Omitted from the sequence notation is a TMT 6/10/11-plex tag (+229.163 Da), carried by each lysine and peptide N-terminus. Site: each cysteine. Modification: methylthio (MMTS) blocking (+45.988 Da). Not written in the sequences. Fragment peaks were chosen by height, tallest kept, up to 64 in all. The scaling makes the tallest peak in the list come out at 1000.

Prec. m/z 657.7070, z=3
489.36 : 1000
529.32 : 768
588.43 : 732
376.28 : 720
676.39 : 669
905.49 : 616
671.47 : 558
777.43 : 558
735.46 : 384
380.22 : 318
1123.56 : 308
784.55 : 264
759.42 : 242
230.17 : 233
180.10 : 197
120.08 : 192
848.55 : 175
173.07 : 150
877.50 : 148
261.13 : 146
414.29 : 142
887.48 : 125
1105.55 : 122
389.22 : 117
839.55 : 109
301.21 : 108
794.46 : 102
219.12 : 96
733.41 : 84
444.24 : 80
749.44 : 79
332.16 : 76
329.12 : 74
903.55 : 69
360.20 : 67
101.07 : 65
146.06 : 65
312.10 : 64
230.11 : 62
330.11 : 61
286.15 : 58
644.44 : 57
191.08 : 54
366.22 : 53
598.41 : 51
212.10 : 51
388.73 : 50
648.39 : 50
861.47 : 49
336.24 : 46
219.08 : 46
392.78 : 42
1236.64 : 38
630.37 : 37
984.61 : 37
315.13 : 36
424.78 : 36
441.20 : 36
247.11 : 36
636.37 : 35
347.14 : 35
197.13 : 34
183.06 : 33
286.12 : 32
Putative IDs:
* ALDFTQW(diox)LM(ox)VLK (strong)
Mods: dioxidation on W7 and oxidation on M9; Explained intensity: 80%; Cleavages seen: 11 of 11; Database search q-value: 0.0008; Protein: Sarcoplasmic/endoplasmic reticulum calcium ATPase 1 (Atp2a1, Q8R429); Position in protein: 961-972; Precursor neutral mass: 1970.099 Da; Order taken from the database: none
Marked peaks:
| m/z | ion |
|---|---|
| 489.36 | y2+ |
| 529.32 | b3+ |
| 588.43 | y3+ |
| 376.28 | y1+ |
| 676.39 | b4+ |
| 905.49 | b6+ |
| 671.47 | y4-CH4SO+ |
| 777.43 | b5+ |
| 735.46 | y4+ |
| 1123.56 | b7+ |
| 784.55 | y5-CH4SO+ |
| 759.42 | b5-H2O+ |
| 230.17 | cleaved tag |
| 120.08 | imm F |
| 848.55 | y5+ |
| 877.50 | a6+ |
| 261.13 | int. LM(ox) |
| 414.29 | b2+ |
| 887.48 | b6-H2O+ |
| 1105.55 | b7-H2O+ |
| 301.21 | b1+ |
| 219.12 | int. M(ox)V-CO |
| 749.44 | a5+ |
| 332.16 | int. W(diox)L |
| 360.20 | int. LM(ox)V |
| 101.07 | imm Q |
| 230.11 | int. TQ |
| 212.10 | int. TQ-H2O |
| 648.39 | a4+ |
| 392.78 | y5-CH4SO++ |
| 1236.64 | b8+ |
| 424.78 | y5++ |
| 247.11 | int. M(ox)V |
| 636.37 | precursor-CH4SO+++ |
| 347.14 | int. QW(diox) |

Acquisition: Material from Mus musculus was analysed. Conditions of this sample: strain: C57BL/6J; material: quadriceps muscle; extract: TiO2 phosphopeptide enrichment (acetyl-lysine flow-through); sex: male; mixed groups: young, aged, aged + Corylin, pooled reference. Cleavage enzyme: trypsin. The measurements were made on Orbitrap Fusion Lumos.